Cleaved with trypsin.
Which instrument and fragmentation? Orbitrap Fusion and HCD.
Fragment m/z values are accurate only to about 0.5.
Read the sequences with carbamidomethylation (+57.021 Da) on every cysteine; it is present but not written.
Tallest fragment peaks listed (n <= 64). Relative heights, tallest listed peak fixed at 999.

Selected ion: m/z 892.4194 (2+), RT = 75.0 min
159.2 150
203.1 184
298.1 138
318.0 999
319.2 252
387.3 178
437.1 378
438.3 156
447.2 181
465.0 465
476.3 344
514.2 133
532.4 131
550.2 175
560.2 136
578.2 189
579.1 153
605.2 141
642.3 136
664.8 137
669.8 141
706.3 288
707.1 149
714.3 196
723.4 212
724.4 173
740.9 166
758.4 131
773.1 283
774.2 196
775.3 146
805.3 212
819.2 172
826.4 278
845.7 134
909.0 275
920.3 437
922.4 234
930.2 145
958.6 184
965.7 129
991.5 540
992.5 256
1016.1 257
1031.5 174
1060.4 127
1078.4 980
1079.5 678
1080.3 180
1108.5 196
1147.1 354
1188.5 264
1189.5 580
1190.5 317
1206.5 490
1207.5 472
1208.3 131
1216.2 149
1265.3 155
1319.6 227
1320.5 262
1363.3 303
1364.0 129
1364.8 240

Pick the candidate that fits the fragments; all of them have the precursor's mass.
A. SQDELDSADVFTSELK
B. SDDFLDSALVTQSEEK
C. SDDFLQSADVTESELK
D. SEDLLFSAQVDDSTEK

Answer C: SDDFLQSADVTESELK. b and y ions that find a matching peak: 5 for A, 6 for B, 13 for C and 5 for D.

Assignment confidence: very high, 99%
Identified fragments: b2 at 203.1; b3 at 318.0; a4 at 437.1; b4 at 465.0; y4 at 476.3; a5 at 550.2; b5-H2O at 560.2; b5 at 578.2; y5 at 605.2; y6 or b6 at 706.3; y7 at 805.3; y8 at 920.3; y9 at 991.5; y9 isotope at 992.5; b10-H2O or y10-H2O at 1060.4; y10 at 1078.4; y10 isotope at 1079.5; y11-H2O at 1188.5; y11-NH3 at 1189.5; y11-NH3 isotope at 1190.5; y11 at 1206.5; y12 at 1319.6